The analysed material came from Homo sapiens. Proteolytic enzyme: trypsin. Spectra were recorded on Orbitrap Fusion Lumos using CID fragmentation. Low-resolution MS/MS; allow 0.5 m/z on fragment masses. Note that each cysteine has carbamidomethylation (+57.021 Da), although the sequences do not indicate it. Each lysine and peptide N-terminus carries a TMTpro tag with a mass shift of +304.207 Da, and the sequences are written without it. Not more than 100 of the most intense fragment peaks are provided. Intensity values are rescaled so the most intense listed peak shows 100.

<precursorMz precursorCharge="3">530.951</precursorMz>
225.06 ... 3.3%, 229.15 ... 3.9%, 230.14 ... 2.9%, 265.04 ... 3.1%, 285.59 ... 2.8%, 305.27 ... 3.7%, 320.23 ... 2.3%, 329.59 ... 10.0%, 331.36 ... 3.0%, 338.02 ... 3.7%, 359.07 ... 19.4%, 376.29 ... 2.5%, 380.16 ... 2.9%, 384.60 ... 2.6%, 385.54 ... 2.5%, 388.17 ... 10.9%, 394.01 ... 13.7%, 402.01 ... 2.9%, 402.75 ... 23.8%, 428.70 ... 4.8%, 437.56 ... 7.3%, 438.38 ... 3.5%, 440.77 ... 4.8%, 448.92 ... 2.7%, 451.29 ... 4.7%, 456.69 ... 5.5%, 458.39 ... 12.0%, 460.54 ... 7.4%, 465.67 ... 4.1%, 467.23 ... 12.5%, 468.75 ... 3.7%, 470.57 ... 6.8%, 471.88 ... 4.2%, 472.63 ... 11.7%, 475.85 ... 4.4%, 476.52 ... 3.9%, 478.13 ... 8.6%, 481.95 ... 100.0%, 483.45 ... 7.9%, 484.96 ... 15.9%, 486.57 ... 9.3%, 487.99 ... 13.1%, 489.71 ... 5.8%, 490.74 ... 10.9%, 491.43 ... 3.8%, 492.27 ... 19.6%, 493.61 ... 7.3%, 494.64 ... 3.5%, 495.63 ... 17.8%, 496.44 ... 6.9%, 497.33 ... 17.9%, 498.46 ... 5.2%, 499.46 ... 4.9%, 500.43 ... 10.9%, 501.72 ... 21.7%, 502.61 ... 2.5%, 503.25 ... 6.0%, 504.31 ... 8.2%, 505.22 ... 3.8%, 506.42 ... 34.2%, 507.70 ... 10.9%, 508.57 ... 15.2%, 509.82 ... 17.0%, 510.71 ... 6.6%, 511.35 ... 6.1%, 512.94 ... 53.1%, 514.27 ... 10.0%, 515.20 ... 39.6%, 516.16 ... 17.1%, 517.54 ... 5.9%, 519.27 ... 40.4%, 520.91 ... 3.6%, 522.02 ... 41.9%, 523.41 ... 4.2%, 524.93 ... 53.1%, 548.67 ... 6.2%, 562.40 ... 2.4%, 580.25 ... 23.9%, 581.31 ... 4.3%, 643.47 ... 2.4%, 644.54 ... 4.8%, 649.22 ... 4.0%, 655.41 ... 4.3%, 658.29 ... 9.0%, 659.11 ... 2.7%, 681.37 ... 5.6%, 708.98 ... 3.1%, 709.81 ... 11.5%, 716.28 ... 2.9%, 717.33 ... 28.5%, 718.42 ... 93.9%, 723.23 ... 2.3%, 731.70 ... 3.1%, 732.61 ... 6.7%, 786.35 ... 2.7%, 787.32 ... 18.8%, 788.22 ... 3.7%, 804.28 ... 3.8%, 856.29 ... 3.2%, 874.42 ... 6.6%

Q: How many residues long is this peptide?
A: The peptide is 8 residues long.

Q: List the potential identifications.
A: SHEESHKE
Confidence in the match: very likely, 90%

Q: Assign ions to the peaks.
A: b7(3+) 481.95, parent-18(3+) 524.93, b6(2+) 506.42, y3 717.33, y2 580.25, y4(2+) 402.75, b4 787.32, b6-18(2+) 497.33, y5(2+) 467.23, b3(2+) 329.59, b3 658.29, b5 874.42, y2+i 581.31, b4+i 788.22, b3+i 659.11

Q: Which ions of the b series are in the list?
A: b3, b4, b5, b6 and b7.